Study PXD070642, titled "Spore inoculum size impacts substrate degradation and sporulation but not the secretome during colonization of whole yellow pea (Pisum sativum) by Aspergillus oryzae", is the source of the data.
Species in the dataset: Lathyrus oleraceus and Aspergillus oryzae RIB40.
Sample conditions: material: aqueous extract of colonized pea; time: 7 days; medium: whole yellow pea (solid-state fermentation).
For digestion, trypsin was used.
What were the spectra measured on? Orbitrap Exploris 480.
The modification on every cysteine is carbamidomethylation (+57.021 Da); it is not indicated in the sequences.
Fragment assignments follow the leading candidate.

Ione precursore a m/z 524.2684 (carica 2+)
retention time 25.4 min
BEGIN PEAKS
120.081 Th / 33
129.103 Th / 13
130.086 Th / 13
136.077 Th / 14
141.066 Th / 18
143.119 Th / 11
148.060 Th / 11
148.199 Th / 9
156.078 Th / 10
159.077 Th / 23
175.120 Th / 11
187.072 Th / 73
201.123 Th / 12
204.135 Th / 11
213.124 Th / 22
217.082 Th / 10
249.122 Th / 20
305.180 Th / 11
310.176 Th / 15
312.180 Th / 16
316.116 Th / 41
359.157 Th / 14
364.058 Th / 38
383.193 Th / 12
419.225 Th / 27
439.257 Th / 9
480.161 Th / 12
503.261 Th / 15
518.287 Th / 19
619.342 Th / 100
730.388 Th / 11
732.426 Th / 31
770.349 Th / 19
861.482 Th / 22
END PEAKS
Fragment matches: 204.14 (y2), 305.18 (y3), 419.23 (y4), 518.29 (y5), 619.34 (y6), 310.18 (y6^2), 732.43 (y7), 861.48 (y8), 187.07 (b2), 316.12 (b3), 129.10 (y1-18), 130.09 (y1-17), 159.08 (a2), 201.12 (internal TV)
Sequence: ADEITVNTGK
Reliability: high
PTMs: none; Molecular formula: C43H74N12O18; Monoisotopic mass: 1046.5244 Da; Precursor mass error: -2.1 ppm; Share of listed intensity explained: 57%; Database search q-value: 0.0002; From protein: DNA, SC011 (AO090011000198, Q2U128); Position in protein: 132-141; Taxon: Aspergillus oryzae; Observed mass: 1046.522 Da